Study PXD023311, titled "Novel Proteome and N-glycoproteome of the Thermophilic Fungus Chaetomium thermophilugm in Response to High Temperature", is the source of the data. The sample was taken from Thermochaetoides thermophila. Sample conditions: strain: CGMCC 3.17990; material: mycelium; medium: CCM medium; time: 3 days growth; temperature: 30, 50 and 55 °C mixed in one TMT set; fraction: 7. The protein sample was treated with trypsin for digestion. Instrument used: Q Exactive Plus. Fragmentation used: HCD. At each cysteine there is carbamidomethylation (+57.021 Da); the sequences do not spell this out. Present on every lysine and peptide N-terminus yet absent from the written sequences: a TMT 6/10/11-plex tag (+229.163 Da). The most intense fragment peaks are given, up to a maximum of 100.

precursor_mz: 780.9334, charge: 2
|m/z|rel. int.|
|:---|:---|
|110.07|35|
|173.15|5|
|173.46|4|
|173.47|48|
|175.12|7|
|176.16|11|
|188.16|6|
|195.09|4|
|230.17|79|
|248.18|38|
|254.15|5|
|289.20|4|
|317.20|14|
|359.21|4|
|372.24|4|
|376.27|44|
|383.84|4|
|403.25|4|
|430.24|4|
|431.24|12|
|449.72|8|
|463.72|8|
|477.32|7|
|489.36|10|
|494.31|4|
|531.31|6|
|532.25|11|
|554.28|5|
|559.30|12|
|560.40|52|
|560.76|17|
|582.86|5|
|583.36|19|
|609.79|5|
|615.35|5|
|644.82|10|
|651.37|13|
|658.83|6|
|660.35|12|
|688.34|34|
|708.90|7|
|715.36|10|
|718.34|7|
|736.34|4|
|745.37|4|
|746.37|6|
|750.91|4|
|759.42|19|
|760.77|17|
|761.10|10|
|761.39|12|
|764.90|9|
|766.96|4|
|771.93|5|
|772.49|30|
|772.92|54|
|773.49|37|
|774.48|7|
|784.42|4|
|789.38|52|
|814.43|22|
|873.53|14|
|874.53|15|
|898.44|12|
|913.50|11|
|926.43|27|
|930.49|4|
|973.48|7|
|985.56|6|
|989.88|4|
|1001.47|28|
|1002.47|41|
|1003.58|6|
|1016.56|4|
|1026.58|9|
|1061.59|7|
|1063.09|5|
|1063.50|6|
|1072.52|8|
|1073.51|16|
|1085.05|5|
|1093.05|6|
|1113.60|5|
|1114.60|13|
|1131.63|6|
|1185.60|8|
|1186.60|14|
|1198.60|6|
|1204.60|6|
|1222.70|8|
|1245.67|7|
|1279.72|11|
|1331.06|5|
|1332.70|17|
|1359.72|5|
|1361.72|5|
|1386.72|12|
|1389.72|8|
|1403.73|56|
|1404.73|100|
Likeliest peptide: SNQETPDALK
Reliability: confident
Runners-up: n/a
PTMs: only the fixed ones | Calculated mass: 1559.8561 Da | Explained intensity: 28% | Bond coverage: 8 of 9 | From protein: Elongation factor 1-gamma-like protein (CTHT_0067860, G0SGX0) | Protein positions: 275-284 | Species: Chaetomium thermophilum | Observed mass: 1559.852 Da | Order not shown by the fragments: P6-D7
Peak assignments: 230.17: intact tag, 560.40: y3+, 789.38: b5+, 376.27: y1+, 688.34: b4+, 1001.47: b7+, 317.20: b1+, 873.53: y6+, 660.35: a4+, 559.30: b3+, 431.24: b2+, 489.36: y2+, 1185.60: b9+, 1072.52: b8+, 973.48: a7+, 531.31: a3+, 771.93: precursor-H2O++, 1113.60: y8-NH3+, 403.25: a2+, 289.20: a1+